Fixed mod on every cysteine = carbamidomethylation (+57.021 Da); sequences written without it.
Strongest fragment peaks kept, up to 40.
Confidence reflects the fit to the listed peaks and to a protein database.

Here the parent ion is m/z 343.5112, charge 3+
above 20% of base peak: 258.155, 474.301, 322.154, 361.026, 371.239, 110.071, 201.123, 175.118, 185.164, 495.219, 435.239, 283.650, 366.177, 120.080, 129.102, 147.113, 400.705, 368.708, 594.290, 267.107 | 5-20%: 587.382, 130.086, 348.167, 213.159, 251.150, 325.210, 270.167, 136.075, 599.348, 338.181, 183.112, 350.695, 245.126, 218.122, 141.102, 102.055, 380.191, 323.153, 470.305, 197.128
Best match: DLHEVLM(ox)R
Estimated confidence: secure
Mods: oxidation on M7
Formula: C43H73N13O14S
Calculated monoisotopic mass: 1027.5121 Da
Share of listed intensity explained: 56%
Cleavages seen: 6 of 7
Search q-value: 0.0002
Precursor neutral mass: 1027.512 Da
Order taken from the database: D1-L2
Interpreted peaks:
E immonium	102.055
H immonium	110.071
y1	175.118
a2	201.123
y3++	218.122
y2-CH4SO	258.155
y2	322.154
a3	338.181
b3-H2O	348.167
b3	366.177
y6-CH4SO++	368.708
y3-CH4SO	371.239
int. LHE	380.191
y6++	400.705
y3	435.239
y4-CH4SO	470.305
b4	495.219
b5	594.290
y5-CH4SO	599.348

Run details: Sampled organism(s): Marchantia polymorpha. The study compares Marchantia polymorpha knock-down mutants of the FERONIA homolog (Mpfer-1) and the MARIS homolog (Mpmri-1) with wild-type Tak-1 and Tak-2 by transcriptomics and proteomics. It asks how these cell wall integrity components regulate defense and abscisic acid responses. Sample conditions: run type: fraction series; material: thallus with rhizoids; pooled conditions: Tak-1, Tak-2, Mpfer-1, Mpmri-1; extract: strong cation exchange fractionation; fraction: SCX fraction 8. Enzymatic digestion was performed using trypsin. Spectra from Q Exactive Plus, fragmentation method HCD.